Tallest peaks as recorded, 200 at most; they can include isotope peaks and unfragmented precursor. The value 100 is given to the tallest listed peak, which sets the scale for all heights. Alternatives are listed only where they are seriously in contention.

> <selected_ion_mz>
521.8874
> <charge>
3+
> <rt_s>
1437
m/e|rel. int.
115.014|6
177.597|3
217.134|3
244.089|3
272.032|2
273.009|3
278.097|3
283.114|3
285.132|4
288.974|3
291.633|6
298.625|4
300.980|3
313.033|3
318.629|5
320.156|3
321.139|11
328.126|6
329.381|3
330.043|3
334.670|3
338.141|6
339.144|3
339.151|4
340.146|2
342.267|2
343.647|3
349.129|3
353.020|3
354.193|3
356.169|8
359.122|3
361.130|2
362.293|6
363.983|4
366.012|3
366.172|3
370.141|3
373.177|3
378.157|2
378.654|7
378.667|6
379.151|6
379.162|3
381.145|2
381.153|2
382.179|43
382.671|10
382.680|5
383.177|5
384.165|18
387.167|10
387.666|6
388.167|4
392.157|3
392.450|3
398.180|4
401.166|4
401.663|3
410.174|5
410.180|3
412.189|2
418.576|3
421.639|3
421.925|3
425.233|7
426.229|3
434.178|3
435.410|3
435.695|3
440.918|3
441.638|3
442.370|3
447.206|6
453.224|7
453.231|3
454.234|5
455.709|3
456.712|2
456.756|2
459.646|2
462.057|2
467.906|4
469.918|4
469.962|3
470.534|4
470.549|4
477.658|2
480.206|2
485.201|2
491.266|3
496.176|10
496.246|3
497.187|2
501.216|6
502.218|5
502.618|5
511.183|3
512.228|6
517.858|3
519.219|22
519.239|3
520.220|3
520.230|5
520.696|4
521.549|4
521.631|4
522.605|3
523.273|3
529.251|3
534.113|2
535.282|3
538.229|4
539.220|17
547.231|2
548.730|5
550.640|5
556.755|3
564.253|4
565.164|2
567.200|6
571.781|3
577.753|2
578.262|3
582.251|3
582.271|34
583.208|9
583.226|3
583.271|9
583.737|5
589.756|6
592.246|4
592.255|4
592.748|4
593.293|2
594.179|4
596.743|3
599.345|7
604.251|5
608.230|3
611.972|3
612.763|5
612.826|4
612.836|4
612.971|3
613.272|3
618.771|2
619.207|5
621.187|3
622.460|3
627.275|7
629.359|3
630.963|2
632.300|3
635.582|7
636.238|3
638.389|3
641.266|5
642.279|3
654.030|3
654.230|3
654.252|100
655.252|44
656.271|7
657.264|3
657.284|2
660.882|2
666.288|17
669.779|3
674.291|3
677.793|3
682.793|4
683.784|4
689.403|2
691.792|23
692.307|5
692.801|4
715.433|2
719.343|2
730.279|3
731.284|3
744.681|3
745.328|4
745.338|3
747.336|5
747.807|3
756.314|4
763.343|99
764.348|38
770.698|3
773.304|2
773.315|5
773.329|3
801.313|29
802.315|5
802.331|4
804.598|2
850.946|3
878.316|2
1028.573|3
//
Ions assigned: internal-SHN at 339.144, internal-FHA at 356.169, internal-NED at 359.122, internal-HNE at 381.153, y(6) 2+ at 382.179, y(6) 2+ iso1 at 382.680, b(7)-H2O 2+ at 392.157, b(7) 2+ at 401.166, b(4) at 410.174, internal-PFHA at 453.224, y(7) 2+ at 455.709, internal-HNED at 496.176, y(4)-H2O at 501.216, y(4) at 519.219, y(4) iso1 at 520.220, b(5) at 539.220, y(9) 2+ at 577.753, internal-PFHAE at 582.271, internal-PFHAE iso1 at 583.271, b(11) 2+ at 627.275, b(6)-H2O at 636.238, b(6) at 654.252, b(6) iso1 at 655.252, y(5) at 666.288, b(12)-H2O 2+ at 682.793, b(12) 2+ at 691.792, y(6)-H2O at 745.328, y(6) at 763.343, y(6) iso1 at 764.348, b(7) at 801.313, b(7) iso1 at 802.315
Match: ASHNEDFPFHAEY (99%)
Modifications: none | Chemical formula: C71H90N18O23 | Calculated mass: 1562.6426 Da | Intensity explained: 47% | Backbone bonds with an ion: 8 of 12 | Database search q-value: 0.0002 | Protein: aldose reductase (Akr1b10, Q8BIV6) | Location: 304-316 | Taxon: Mus musculus

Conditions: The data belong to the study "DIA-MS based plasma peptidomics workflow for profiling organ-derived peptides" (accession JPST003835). Sample: Mus musculus. The experiment did not involve protease digestion of the sample. Measurements were performed with timsTOF HT as the instrument.